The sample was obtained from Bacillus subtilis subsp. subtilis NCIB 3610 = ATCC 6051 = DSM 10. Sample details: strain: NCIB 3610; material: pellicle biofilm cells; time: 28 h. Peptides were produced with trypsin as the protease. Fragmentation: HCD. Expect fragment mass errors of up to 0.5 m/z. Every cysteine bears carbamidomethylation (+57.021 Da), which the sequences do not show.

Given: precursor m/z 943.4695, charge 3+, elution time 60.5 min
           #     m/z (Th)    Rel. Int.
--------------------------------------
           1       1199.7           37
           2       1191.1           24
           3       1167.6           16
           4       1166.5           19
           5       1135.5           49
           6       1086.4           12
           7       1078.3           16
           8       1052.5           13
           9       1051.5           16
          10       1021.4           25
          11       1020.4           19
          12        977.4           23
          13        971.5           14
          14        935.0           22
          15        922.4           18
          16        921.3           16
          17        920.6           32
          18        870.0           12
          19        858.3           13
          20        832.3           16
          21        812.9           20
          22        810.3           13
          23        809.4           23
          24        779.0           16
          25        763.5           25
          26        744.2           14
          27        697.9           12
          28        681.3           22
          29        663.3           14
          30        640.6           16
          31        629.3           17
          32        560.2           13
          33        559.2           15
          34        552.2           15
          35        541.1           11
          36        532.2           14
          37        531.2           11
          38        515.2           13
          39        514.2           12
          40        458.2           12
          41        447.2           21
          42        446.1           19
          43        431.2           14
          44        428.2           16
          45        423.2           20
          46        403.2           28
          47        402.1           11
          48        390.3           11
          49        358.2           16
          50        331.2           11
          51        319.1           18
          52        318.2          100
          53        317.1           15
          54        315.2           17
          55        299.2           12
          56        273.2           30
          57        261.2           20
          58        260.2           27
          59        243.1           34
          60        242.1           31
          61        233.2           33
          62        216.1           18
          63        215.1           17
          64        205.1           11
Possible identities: {"IGFLEDNSLTNVMDLDELKEEYIK": 0.99}
PTMs: none | Elemental formula: C125H198N28O44S | Precursor mass error: +1.0 ppm | Matched intensity: 51% | Species: Bacillus subtilis | Observed mass: 2827.387 Da | Residues whose order the peaks leave open: I1-F3, D6-N7, S8-L9, D14-L15, I23-K24
Peak annotations: 242.1 = y2-H2O, 243.1 = y2-NH3, 260.2 = y2, 318.2 = b3, 403.2 = a4, 423.2 = y3, 431.2 = b4, 552.2 = y4, 663.3 = y5-H2O, 681.3 = y5, 697.9 = y11++, 763.5 = y12++, 809.4 = y6, 810.3 = y6 M+1, 812.9 = y13++, 858.3 = b8-H2O, 870.0 = y14++, 920.6 = y15++, 922.4 = y7, 1020.4 = y17++, 1051.5 = y8, 1052.5 = y8 M+1, 1135.5 = y19++, 1166.5 = y9, 1167.6 = y9 M+1, 1199.7 = y20++